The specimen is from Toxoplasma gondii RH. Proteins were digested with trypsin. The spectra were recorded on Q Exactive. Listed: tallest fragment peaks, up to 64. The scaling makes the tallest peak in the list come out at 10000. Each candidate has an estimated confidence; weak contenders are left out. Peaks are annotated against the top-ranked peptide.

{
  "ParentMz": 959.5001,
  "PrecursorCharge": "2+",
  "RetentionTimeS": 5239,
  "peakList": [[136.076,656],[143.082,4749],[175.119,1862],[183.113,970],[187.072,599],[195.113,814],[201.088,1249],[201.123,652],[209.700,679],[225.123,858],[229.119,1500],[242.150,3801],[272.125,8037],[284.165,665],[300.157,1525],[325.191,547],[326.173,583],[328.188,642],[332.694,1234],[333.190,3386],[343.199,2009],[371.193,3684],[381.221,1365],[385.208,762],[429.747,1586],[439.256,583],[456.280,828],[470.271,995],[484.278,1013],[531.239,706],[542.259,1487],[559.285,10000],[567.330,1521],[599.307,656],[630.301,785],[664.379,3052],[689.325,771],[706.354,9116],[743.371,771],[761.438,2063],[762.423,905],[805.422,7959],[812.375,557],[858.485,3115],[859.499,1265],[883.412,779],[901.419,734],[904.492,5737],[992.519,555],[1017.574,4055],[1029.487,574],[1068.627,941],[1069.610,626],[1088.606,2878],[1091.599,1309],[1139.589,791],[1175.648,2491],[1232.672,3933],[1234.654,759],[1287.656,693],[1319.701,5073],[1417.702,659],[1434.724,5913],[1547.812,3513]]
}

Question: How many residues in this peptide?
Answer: 19 amino acid residues.

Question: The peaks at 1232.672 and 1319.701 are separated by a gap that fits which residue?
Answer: The two peaks differ by 87.029; this matches serine (S), residue mass 87.032.

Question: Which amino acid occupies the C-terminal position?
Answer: R (arginine).

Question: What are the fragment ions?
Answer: 143.082 b2 | 175.119 y1 | 187.072 internal EG | 201.088 internal AE | 201.123 internal EV-CO | 229.119 internal EV | 272.125 b3 | 300.157 internal AEV | 328.188 internal VLD | 333.190 y3 | 343.199 a4 | 371.193 b4 | 456.280 a5 | 484.278 b5 | 542.259 y5-NH3 | 559.285 y5 | 599.307 b6 | 689.325 y6-NH3 | 706.354 y6 | 805.422 y7 | 812.375 b9-H2O | 883.412 b10-H2O | 904.492 y8 | 1017.574 y9 | 1088.606 y10 | 1175.648 y11 | 1232.672 y12 | 1319.701 y13 | 1417.702 y14-NH3 | 1434.724 y14 | 1547.812 y15

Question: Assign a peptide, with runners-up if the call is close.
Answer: AAEVLDSGSALVVFPEGTR
Confidence in the match: high, 99%

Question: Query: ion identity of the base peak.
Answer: m/z 559.285 is assigned as y5, that is, the last 5 residues (PEGTR), charge 1+.

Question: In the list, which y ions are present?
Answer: y1, y3, y5, y6, y7, y8, y9, y10, y11, y12, y13, y14 and y15.